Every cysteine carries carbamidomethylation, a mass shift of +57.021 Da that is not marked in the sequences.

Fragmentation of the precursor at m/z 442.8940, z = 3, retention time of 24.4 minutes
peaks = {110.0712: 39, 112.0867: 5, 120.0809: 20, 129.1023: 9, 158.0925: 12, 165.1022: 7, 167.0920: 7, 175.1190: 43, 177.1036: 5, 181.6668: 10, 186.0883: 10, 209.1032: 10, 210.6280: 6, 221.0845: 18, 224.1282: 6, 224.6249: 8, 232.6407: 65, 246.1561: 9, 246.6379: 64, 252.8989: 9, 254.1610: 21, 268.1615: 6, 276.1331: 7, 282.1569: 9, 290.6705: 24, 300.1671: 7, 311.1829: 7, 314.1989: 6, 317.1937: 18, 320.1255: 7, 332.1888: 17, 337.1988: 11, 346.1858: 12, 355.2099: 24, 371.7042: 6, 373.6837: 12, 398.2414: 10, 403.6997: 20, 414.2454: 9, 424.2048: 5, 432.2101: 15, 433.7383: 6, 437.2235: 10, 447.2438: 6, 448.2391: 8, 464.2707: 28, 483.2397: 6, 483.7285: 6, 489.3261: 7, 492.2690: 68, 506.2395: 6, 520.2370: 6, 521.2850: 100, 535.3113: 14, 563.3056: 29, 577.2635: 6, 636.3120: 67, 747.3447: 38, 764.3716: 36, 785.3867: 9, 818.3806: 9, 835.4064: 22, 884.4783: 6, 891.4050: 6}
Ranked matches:
1. RPTHAQDGFAAR, 0.99
Mods: none | Theoretical neutral mass: 1325.6589 Da | Intensity explained: 71% | Backbone bonds with an ion: 10 of 11 | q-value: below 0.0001 | Organism: Mycobacterium tuberculosis | Measured neutral mass: 1325.660 Da
Explained peaks:
| m/z | ion |
|---|---|
| 175.1190 | y1 |
| 246.1561 | y2 |
| 317.1937 | y3 |
| 521.2850 | y5 |
| 636.3120 | y6 |
| 764.3716 | y7 |
| 835.4064 | y8 |
| 254.1610 | b2 |
| 355.2099 | b3 |
| 492.2690 | b4 |
| 246.6379 | b4^2 |
| 563.3056 | b5 |
| 282.1569 | b5^2 |
| 346.1858 | b6^2 |
| 403.6997 | b7^2 |
| 432.2101 | b8^2 |
| 158.0925 | y1-17 |
| 300.1671 | y3-17 |
| 747.3447 | y7-17 |
| 373.6837 | y7-18^2 |
| 818.3806 | y8-17 |
| 337.1988 | b3-18 |
| 464.2707 | a4 |
| 535.3113 | a5 |
| 437.2235 | prec-17^3 |
| 209.1032 | internal HA |
| 276.1331 | internal GFA |
| 320.1255 | internal DGF |
| 110.0712 | immonium H |
| 112.0867 | immonium R-17 |
| 120.0809 | immonium F |

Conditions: The origin of the sample is Mycobacterium tuberculosis H37Rv. Proteins were cut into peptides with trypsin. The instrument was Orbitrap Eclipse.